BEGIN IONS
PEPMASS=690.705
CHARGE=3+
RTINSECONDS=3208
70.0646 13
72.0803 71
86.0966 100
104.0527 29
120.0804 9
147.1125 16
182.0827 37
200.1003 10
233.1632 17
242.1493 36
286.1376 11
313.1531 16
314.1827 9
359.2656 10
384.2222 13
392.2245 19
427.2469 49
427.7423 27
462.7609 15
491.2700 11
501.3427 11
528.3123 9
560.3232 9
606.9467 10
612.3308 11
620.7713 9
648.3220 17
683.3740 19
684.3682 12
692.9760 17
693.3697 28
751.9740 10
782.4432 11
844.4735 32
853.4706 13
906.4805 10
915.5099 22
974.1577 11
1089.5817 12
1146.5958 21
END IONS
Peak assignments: y1 +K = 147.1125 | y3 +LV = 359.2656 | y5 +AA = 501.3427 | y8 +DEV = 844.4735 | y9 +A = 915.5099 | y11 +SS = 1089.5817 | y12 +G = 1146.5958 | b2 +IQ = 242.1493 | b4 +AA = 384.2222 | b6 +ID = 612.3308 | b7 +A = 683.3740 | b8 +V = 782.4432 | b9 +A = 853.4706 | y20-NH3^2 = 906.4805 | int QA = 200.1003 | int DAV = 286.1376 | imm(V) = 72.0803 | imm(L/I) = 86.0966
Sequences that fit: {"IQAAIDAVAAGSSADEVAALVK": 0.99}
Formula: C89H152N24O32 | Intensity explained: 53% | Species: Methylotuvimicrobium alcaliphilum

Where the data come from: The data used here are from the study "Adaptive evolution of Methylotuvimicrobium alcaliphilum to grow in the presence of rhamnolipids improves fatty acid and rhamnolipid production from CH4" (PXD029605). This one is from Methylotuvimicrobium alcaliphilum 20Z. Sample conditions: material: cells; medium: Pi medium with methane. The protease used was trypsin. Spectra were acquired on 6550 iFunnel Q-TOF LC/MS.